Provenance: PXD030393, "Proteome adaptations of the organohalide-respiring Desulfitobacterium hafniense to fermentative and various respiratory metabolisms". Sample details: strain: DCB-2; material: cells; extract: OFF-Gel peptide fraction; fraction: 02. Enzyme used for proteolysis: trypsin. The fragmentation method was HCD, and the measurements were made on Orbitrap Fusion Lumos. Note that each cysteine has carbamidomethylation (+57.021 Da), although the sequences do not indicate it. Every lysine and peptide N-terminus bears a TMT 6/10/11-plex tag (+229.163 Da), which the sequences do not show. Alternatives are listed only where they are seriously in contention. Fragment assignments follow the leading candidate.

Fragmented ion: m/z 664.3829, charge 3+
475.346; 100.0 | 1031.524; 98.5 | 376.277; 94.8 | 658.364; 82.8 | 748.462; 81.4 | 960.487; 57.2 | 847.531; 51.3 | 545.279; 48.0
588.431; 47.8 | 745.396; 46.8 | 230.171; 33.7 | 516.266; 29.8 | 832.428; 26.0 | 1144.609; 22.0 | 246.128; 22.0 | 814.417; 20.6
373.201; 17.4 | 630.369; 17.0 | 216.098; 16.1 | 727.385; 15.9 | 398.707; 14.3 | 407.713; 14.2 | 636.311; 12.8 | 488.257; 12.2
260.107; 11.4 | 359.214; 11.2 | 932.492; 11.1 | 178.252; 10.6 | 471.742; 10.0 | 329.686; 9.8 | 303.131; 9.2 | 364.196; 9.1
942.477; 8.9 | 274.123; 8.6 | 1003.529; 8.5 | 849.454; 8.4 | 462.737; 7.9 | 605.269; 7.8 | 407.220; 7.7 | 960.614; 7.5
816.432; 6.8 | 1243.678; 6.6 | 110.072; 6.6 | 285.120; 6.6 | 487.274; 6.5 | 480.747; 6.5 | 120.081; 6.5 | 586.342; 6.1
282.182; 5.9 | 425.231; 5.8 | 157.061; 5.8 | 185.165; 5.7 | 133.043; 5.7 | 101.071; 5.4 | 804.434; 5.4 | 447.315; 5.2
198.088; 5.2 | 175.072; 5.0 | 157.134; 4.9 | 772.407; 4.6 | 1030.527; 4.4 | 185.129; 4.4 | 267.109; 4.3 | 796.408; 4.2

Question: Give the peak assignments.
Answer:
ion	m/z
imm Q	101.071
imm C(cam)	133.043
internal SS-H2O	157.061
internal AI-CO	157.134
internal SS	175.072
internal AI	185.129
internal SQ-H2O	198.088
internal SQ	216.098
whole tag	230.171
internal CL-CO	246.128
internal VC	260.107
internal CL	274.123
internal SSQ-H2O	285.120
internal SSQ	303.131
b1	359.214
y1	376.277
y2	475.346
b2	488.257
b3	545.279
y3	588.431
a4	630.369
b4	658.364
b5-H2O	727.385
b5	745.396
y4	748.462
a6	804.434
b6-H2O	814.417
b6	832.428
y5	847.531
a7	932.492
b7-H2O	942.477
b7	960.487
y6	960.614
a8	1003.529
b8	1031.524
b9	1144.609
b10	1243.678

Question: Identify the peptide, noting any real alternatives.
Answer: EEGISSQAIVCLVK, high, 99%

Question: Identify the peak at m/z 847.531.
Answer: For m/z 847.531, the assignment is y5: the last 5 residues (VCLVK), charge 1+.

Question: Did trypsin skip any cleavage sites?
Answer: It has none.